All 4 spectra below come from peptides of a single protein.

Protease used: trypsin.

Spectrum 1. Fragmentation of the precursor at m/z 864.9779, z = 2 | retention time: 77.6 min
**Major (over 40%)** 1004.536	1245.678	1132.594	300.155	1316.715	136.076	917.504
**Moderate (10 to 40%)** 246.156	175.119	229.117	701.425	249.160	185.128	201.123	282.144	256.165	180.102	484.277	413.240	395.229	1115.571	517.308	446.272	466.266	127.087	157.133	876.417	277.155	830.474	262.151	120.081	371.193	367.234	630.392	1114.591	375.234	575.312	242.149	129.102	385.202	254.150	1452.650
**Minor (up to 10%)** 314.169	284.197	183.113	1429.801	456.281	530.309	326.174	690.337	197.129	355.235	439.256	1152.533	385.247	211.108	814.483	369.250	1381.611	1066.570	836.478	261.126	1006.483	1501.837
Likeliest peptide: EVALALQSSEALAALSR
Est. probability: 99%
Marked peaks: 157.133 [AL-CO internal], 175.119 [y1], 185.128 [AL internal], 201.123 [a2], 211.108 [b2-H2O], 229.117 [b2], 242.149 [LQ internal], 256.165 [ALA internal], 262.151 [y2], 282.144 [b3-H2O], 284.197 [VAL internal], 300.155 [b3], 314.169 [EAL internal], 355.235 [VALA internal], 369.250 [ALAL internal], 375.234 [y3], 385.247 [a4], 395.229 [b4-H2O], 413.240 [b4], 446.272 [y4], 456.281 [a5], 466.266 [b5-H2O], 484.277 [b5], 517.308 [y5], 630.392 [y6], 701.425 [y7], 830.474 [y8], 917.504 [y9], 1004.536 [y10], 1114.591 [y11-H2O], 1115.571 [y11-NH3], 1132.594 [y11], 1245.678 [y12], 1316.715 [y13], 1429.801 [y14]
Further peaks fit a co-eluting peptide: YLADNFEWDLTDAR, charge 2, m/z 864.90; its peaks: 246.156 [y2], 277.155 [b2], 575.312 [y5], 690.337 [y6], 876.417 [y7], 1152.533 [y9]

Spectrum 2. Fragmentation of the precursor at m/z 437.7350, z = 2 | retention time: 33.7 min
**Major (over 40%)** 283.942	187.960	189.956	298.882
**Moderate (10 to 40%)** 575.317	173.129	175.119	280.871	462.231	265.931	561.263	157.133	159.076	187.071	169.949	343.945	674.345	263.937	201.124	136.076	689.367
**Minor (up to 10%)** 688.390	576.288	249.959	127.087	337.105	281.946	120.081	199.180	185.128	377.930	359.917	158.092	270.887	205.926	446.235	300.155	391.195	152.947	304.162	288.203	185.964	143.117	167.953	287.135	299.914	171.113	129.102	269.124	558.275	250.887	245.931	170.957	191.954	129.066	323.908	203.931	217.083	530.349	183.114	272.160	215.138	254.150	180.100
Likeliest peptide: DAILASER
Est. probability: 99%
Marked peaks: 158.092 [y1-NH3], 159.076 [a2], 175.119 [y1], 187.071 [b2], 272.160 [a3], 287.135 [y2-NH3], 300.155 [b3], 304.162 [y2], 391.195 [y3], 462.231 [y4], 575.317 [y5]

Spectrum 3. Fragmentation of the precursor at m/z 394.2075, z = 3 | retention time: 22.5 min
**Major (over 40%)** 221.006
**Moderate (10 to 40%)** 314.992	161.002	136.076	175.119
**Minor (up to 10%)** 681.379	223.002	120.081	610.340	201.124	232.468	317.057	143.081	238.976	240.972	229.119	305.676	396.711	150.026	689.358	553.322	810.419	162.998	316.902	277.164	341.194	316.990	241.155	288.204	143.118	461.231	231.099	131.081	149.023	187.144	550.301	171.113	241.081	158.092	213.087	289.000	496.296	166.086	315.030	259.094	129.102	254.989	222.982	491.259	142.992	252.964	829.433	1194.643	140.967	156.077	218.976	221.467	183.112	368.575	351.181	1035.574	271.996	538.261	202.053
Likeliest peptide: AAVEEAGGAHLR
Est. probability: 99%
Marked peaks: 143.081 [b2], 158.092 [y1-NH3], 175.119 [y1], 277.164 [y5 2+], 288.204 [y2], 305.676 [y6 2+], 341.194 [y7 2+], 396.711 [y8-H2O 2+], 461.231 [y9-H2O 2+], 496.296 [y4], 553.322 [y5], 610.340 [y6], 681.379 [y7], 810.419 [y8]

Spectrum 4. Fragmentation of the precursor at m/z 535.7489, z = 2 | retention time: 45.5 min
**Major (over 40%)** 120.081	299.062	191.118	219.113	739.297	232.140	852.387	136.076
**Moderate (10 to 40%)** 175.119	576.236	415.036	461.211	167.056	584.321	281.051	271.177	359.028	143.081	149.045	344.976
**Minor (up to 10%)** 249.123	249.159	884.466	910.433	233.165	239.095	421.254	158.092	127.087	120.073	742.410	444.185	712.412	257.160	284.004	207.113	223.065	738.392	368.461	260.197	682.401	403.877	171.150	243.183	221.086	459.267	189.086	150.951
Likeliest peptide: AFLYDNDGR
Est. probability: 99%
Marked peaks: 120.081 [imm(F)], 136.076 [imm(Y)], 158.092 [y1-NH3], 175.119 [y1], 191.118 [a2], 219.113 [b2], 232.140 [y2], 444.185 [y4-NH3], 461.211 [y4], 576.236 [y5], 739.297 [y6], 852.387 [y7]

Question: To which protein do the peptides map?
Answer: NAD+ dependent glutamate dehydrogenase (PTSG_03508, F2U5T7, Salpingoeca rosetta).

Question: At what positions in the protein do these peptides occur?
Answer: AAVEEAGGAHLR (185-196), EVALALQSSEALAALSR (393-409), AFLYDNDGR (843-851), DAILASER (973-980).

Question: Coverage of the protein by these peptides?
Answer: The coverage comes to 46 of 1052 residues, or 4%.